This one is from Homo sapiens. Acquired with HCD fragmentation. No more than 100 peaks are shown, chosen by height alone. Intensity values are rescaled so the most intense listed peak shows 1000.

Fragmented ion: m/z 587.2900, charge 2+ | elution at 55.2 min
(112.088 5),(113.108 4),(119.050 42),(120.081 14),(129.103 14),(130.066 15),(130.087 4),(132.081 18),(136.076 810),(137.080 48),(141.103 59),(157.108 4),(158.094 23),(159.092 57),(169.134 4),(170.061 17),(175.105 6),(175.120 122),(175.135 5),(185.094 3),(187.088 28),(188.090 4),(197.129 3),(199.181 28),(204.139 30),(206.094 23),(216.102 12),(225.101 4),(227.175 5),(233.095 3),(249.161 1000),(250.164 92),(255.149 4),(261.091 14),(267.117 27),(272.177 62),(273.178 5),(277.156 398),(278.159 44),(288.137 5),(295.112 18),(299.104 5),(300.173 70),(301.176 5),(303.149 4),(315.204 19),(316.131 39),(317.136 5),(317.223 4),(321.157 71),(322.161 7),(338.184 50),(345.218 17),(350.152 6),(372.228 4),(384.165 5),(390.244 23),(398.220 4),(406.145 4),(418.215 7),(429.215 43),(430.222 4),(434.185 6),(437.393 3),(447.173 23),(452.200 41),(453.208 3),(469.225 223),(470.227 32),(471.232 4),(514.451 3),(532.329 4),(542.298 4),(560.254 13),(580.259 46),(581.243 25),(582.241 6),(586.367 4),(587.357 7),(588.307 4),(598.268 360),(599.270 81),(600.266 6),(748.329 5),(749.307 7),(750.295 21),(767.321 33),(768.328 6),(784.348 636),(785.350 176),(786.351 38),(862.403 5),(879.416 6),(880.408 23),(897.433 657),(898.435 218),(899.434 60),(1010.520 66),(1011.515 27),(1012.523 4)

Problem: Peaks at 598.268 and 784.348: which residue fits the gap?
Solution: Measured gap 186.080 versus residue mass 186.079: a match to tryptophan (W).

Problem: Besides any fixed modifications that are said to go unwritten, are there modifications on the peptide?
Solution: No modifications to list.

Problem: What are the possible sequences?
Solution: YLLWEMYR
How sure: 90%

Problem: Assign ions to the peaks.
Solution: a2 at 249.16 | immonium Y at 136.08 | y6 at 897.43 | y5 at 784.35 | b2 at 277.16 | y4 at 598.27 | y3 at 469.23 | y6 isotope at 898.44 | y5 isotope at 785.35 | y1 at 175.12 | a2 isotope at 250.16 | y4 isotope at 599.27 | y2-NH3 at 321.16 | int. LW at 300.17 | y7 at 1010.52 | int. LW-CO at 272.18 | y6 2nd isotope at 899.43 | immonium W at 159.09 | y2 at 338.18 | immonium Y isotope at 137.08 | y4-H2O at 580.26 | b2 isotope at 278.16 | int. LWE at 429.22 | y3-NH3 at 452.20 | int. WE at 316.13 | y5 2nd isotope at 786.35 | y5-NH3 at 767.32 | y3 isotope at 470.23 | int. LL-CO at 199.18 | int. MY-CO at 267.12 | y7 isotope at 1011.52 | y4-NH3 at 581.24 | y1-NH3 at 158.09 | int. WEM at 447.17 | y6-NH3 at 880.41 | b3 at 390.24 | int. MY at 295.11 | int. EM at 261.09 | int. LWEM at 560.25 | y2-NH3 isotope at 322.16 | y6-H2O at 879.42 | y4-NH3 isotope at 582.24 | y5-NH3 isotope at 768.33 | int. LW isotope at 301.18 | y5-NH3++ at 384.17 | int. LL at 227.18 | immonium R-NH3 at 112.09 | int. LW-CO isotope at 273.18 | int. WE-CO at 288.14 | int. WE isotope at 317.14 | y1-H2O at 157.11 | y3 2nd isotope at 471.23 | y7 2nd isotope at 1012.52 | b3-H2O at 372.23 | int. LLWE at 542.30 | int. LWE isotope at 430.22 | int. EM-CO at 233.10

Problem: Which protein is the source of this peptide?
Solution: CCR4-NOT transcription complex subunit 11 (CNOT11, Q9UKZ1), residues 129 to 136.

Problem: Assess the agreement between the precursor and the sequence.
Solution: The error is -2.9 ppm relative to the theoretical m/z of 587.2917.